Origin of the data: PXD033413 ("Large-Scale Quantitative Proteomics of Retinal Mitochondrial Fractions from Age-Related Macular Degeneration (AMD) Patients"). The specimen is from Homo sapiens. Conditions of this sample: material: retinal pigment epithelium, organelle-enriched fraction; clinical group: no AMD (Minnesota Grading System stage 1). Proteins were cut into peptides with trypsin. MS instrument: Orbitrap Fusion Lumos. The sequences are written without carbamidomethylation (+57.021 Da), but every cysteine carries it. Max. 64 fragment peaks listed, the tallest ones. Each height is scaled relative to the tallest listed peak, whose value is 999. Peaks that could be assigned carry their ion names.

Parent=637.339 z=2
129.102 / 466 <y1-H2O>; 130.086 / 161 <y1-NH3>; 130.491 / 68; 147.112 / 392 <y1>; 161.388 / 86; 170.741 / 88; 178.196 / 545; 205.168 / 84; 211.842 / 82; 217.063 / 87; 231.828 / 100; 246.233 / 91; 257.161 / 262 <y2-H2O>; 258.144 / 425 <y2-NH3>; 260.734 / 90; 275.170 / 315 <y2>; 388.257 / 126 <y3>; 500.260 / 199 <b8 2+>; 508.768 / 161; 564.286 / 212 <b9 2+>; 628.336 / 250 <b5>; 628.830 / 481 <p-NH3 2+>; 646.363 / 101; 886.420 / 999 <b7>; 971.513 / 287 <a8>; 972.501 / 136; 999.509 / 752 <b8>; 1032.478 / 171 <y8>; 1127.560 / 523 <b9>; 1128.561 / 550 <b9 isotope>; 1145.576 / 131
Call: IKDRDEEIQK
Confidence: confident
Alternatives: n/a
Modified residues: none | Monoisotopic mass: 1272.6674 Da | Intensity explained: 78% | Cleavages seen: 5 of 9 | From protein: Golgin subfamily A member 5 (GOLGA5, Q8TBA6) | Position in protein: 560-569 | Protein's organism: Homo sapiens | Neutral mass: 1272.663 Da | Order taken from the database: I1-K2, D3-D5